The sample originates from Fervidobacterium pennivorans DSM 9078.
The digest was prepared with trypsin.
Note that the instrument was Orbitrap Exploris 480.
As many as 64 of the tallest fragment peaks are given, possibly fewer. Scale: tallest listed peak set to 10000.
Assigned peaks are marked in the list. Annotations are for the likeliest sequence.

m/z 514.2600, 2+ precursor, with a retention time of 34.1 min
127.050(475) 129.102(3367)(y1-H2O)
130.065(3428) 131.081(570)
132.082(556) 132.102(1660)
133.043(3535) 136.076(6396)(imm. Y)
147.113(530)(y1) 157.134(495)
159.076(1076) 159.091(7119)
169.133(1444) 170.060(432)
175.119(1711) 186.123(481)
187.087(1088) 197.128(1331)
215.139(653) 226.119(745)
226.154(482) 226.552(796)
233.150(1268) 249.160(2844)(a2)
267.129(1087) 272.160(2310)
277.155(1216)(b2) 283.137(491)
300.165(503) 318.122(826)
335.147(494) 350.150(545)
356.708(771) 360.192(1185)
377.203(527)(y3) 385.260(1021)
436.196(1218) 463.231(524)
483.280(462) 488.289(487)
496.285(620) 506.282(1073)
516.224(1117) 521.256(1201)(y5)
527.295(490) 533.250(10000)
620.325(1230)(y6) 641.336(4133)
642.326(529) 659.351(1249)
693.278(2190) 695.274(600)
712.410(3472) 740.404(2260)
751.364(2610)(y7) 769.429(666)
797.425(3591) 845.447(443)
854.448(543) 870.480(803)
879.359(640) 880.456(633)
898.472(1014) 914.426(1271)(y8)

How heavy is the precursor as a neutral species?
From (m/z − 1.00728) × 2 we get 1026.505 Da.

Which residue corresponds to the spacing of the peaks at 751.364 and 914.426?
A residue mass of 163.063, that of tyrosine (Y), matches the observed gap of 163.062.

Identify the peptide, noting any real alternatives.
{"IYMVGSTEK": "99%"}
Likely co-fragmented peptide: GNKPVYWC[Carbamidomethyl]PTC[Carbamidomethyl]R (3+, m/z 513.24): y1 175.119, b3 300.165, y2 335.147, y3 436.196, b5 496.285, y4 533.250, b6 659.351, y5 693.278, y6 879.359